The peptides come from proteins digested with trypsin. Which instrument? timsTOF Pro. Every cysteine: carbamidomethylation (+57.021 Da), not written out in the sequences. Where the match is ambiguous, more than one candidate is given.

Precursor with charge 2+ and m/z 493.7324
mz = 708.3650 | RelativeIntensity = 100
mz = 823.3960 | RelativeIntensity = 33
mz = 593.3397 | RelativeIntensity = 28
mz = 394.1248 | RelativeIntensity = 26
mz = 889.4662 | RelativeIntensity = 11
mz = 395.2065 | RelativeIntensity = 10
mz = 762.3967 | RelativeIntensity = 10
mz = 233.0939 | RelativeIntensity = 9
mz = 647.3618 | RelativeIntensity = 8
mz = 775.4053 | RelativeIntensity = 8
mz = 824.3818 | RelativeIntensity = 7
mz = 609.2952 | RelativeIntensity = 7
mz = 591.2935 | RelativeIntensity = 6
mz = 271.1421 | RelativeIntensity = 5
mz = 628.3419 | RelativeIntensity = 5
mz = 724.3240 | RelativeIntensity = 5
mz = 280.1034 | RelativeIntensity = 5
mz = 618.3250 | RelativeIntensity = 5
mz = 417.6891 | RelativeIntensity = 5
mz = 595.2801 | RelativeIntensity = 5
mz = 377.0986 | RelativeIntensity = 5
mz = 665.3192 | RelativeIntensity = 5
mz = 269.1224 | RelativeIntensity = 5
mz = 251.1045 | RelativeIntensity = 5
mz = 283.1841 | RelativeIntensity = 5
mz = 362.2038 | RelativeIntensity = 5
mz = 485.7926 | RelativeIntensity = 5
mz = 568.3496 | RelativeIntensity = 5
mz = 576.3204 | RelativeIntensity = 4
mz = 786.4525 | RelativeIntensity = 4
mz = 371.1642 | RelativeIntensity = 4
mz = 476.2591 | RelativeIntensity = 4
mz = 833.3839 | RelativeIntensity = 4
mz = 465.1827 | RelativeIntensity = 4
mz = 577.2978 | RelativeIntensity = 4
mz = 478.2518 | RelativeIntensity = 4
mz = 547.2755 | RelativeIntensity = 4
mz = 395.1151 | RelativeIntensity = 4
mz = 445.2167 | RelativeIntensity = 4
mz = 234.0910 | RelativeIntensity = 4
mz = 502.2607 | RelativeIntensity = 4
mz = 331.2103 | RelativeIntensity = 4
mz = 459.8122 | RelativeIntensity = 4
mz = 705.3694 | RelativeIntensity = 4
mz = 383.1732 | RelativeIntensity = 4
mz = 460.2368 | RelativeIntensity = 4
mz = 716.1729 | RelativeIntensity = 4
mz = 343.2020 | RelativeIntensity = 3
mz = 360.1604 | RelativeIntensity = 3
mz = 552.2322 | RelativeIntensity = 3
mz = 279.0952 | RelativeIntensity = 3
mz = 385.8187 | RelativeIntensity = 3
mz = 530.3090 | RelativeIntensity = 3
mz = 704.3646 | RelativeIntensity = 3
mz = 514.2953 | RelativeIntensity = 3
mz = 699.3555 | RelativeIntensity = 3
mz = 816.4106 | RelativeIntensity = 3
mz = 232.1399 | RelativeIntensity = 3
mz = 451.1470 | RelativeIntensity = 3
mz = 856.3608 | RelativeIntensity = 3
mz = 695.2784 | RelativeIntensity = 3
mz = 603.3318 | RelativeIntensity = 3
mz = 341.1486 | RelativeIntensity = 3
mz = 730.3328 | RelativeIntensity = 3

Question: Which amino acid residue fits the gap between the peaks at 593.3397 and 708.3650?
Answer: The distance between the peaks is 115.0253, which fits the residue mass of aspartate (D), 115.0269.

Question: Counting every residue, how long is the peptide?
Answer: Residue count: 8.

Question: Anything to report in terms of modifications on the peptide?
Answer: Nope.

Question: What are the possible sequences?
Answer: YDDVYGRV
Match confidence: almost certain

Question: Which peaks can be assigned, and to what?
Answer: a2 at 251.1045; b2 at 279.0952; y3 at 331.2103; b3 at 394.1248; y4-H2O at 476.2591; y5-NH3 at 576.3204; y5 at 593.3397; b6-H2O at 695.2784; y6 at 708.3650; y7 at 823.3960